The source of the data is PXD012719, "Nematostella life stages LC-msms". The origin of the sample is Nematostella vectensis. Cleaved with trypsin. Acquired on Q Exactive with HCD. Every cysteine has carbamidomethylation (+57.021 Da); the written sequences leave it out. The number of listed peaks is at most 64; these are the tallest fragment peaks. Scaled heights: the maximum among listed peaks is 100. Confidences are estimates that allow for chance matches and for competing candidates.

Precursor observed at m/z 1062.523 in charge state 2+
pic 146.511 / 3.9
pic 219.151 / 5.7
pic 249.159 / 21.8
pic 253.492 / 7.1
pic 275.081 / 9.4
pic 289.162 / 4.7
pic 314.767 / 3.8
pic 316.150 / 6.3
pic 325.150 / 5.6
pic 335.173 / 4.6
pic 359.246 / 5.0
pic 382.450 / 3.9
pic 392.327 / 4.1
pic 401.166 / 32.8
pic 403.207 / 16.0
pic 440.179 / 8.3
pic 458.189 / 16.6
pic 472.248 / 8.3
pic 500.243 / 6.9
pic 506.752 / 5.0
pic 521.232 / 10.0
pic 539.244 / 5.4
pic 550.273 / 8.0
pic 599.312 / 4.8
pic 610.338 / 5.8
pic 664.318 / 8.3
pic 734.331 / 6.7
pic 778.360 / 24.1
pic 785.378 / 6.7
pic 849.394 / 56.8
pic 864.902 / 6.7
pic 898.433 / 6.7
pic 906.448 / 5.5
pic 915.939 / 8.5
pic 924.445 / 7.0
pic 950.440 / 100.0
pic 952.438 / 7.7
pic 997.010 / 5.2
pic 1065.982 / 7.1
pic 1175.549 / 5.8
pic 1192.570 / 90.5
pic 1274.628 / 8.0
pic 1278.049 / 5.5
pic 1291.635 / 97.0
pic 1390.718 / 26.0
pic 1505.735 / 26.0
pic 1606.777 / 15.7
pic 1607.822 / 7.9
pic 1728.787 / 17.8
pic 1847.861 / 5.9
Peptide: LYGPSTDVVELTANNFNNR
Est. probability: 0.99
Modifications: none
Elemental formula: C92H142N26O32
Monoisotopic mass: 2123.0283 Da
Explained intensity: 75%
Organism: Nematostella vectensis
Precursor neutral mass: 2123.031 Da
Specificity: one end was not made by the enzyme
Interpreted peaks:
  249.159 a2
  289.162 y2
  316.150 int TDV
  401.166 int PSTD
  403.207 y3
  500.243 b5-H2O
  550.273 y4
  664.318 y5
  734.331 b7
  778.360 y6
  849.394 y7
  915.939 y17-NH3++
  924.445 y17++
  950.440 y8
  1175.549 y10-NH3
  1192.570 y10
  1274.628 y11-NH3
  1291.635 y11
  1390.718 y12
  1505.735 y13
  1606.777 y14
  1847.861 y17